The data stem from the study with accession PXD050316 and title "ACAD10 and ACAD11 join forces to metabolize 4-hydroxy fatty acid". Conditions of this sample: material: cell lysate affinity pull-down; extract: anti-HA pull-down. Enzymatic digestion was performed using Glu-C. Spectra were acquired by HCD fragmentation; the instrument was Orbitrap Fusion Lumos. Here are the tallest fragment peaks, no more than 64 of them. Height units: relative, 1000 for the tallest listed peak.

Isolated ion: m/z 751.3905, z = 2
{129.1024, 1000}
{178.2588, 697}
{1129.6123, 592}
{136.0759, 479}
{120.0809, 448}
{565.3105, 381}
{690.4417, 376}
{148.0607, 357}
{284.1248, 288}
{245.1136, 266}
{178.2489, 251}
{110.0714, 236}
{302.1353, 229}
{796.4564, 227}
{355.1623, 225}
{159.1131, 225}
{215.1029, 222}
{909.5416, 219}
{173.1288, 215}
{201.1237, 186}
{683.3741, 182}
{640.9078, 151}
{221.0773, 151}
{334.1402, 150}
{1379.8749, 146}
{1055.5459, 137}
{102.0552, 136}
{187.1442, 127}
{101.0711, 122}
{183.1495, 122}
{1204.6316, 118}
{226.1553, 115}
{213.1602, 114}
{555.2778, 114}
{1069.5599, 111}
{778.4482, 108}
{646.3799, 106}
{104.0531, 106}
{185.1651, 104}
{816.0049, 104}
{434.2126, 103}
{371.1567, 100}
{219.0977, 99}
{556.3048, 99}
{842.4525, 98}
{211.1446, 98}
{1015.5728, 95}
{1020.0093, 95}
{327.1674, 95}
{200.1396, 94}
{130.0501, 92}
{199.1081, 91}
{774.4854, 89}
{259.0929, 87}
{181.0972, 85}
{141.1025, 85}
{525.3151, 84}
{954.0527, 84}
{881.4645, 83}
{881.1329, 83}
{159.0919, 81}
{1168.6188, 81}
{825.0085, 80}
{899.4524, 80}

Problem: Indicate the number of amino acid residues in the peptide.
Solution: Residue count: 15.

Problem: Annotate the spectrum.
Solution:
- y2+, 221.08
- y6+, 646.38
- y11+, 1129.61
- y11++, 565.31
- b2+, 215.10
- b3+, 302.14
- b11+, 1055.55
- b12+, 1168.62
- y11-H2O++, 556.30
- b3-H2O+, 284.12
- b4-H2O+, 355.16
- APGT internal, 327.17
- DSAP internal, 371.16
- PGTDLA internal, 555.28

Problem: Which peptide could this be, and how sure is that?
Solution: VDSAPGTDLAKILSD 0.99

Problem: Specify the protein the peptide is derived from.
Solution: Keratin, type I cytoskeletal 19 (KRT19, P08727), residues 237 to 251.

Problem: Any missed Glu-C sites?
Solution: There are none.

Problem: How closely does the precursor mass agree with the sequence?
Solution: The theoretical m/z is 751.3909, which gives an error of -0.5 ppm.

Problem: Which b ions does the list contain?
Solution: b2, b3, b11 and b12.